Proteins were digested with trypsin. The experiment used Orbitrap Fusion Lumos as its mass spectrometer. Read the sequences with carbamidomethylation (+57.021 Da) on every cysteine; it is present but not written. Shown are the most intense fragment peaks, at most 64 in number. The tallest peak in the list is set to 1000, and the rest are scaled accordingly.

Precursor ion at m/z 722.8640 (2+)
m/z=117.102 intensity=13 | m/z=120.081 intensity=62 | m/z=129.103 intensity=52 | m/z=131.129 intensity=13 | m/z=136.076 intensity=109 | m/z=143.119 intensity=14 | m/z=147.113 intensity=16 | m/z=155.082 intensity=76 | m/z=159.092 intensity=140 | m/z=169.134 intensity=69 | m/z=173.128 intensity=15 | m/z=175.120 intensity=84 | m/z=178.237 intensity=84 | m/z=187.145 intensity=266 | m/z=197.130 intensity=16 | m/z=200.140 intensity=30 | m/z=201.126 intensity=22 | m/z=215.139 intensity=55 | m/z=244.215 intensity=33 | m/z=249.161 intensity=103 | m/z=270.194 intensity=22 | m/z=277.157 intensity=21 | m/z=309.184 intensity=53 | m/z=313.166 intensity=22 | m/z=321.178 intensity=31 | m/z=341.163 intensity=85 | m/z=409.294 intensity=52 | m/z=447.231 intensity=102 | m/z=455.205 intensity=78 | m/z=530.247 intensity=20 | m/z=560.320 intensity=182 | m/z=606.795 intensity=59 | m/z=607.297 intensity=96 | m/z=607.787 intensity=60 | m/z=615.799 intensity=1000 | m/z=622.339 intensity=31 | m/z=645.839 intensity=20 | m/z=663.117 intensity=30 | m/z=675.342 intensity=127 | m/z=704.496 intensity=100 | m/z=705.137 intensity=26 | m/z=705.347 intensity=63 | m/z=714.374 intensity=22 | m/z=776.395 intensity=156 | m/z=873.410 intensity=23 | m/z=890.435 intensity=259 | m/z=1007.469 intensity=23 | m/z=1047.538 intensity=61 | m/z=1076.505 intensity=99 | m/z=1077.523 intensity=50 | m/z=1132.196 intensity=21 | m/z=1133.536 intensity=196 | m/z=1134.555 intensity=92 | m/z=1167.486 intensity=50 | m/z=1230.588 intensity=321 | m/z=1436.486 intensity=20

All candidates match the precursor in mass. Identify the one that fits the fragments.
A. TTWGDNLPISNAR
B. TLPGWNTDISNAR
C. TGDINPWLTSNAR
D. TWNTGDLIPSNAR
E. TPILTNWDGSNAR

Option: B; peptide: TLPGWNTDISNAR.

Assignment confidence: 99%
Explained peaks:
175.120,y1
447.231,y4
560.320,y5
675.342,y6
776.395,y7
890.435,y8
1076.505,y9
1133.536,y10
1230.588,y11
615.799,y11^2
215.139,b2
873.410,y8-NH3
530.247,y9-NH3^2
606.795,y11-H2O^2
197.130,b2-H2O
187.145,a2
155.082,int(PG)
173.128,int(IS-CO)
201.126,int(IS)
341.163,int(PGW)
455.205,int(PGWN)
159.092,W immonium